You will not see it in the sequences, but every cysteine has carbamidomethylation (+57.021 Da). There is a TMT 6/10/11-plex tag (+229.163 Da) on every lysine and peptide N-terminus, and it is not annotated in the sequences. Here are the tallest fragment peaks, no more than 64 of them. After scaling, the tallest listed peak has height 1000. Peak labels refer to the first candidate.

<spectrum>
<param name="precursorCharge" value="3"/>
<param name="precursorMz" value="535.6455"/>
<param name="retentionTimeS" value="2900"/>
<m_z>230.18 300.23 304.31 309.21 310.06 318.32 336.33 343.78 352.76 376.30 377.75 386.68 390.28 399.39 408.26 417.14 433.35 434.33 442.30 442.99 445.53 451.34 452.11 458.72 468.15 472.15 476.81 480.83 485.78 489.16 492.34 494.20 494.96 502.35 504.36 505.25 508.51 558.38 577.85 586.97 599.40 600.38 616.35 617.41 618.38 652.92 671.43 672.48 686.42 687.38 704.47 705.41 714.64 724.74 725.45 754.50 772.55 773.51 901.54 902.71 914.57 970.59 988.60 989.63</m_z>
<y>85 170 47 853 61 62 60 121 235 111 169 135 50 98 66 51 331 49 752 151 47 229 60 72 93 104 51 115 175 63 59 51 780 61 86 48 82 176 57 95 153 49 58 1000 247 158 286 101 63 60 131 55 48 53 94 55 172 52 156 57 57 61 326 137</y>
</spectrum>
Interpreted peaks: 376.30 (y1 +K), 433.35 (y2 +G), 617.41 (y4 +PS), 309.21 (y4²⁺), 704.47 (y5 +S), 352.76 (y5²⁺), 468.15 (y7²⁺ +TE), 558.38 (b3 +SQI), 671.43 (b4 +L), 772.55 (b5 +T), 386.68 (b5²⁺), 901.54 (b6 +E), 451.34 (b6²⁺), 988.60 (b7 +S), 494.96 (b7²⁺), 586.97 (b9²⁺ +PS), 502.35 (y3-H2O), 599.40 (y4-H2O), 686.42 (y5-H2O), 343.78 (y5-H2O²⁺), 754.50 (b5-H2O), 377.75 (b5-H2O²⁺), 442.30 (b6-H2O²⁺), 970.59 (b7-H2O), 485.78 (b7-H2O²⁺), 577.85 (b9-H2O²⁺), 434.33 (y2 iso1), 618.38 (y4 iso1), 672.48 (b4 iso1), 705.41 (y5 iso1), 773.51 (b5 iso1), 902.71 (b6 iso1), 989.63 (b7 iso1)
Matches:
#1 SQILTESPSGK | near certain, 99%
Modifications: only the fixed ones | Share of listed intensity explained: 76% | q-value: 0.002 | Source protein: ferredoxin--NADP(+) reductase (PECAL_5P09640, A0A8J2ST07) | Location: 52-62 | Taxon: Pelagomonas calceolata

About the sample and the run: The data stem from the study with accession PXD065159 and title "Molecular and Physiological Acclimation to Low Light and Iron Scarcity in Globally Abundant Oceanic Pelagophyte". Material from Pelagomonas calceolata was analysed. Sample conditions: strain: CCMP1756; material: cells; medium: Aquil synthetic seawater; mixed conditions: iron replete, deplete and resupply at high and low light, day and night, plus pooled reference; fraction: 10. The digesting enzyme was trypsin. Instrument used: LTQ Orbitrap Velos. Fragmentation used: CID. Fragment tolerance: 0.5 m/z.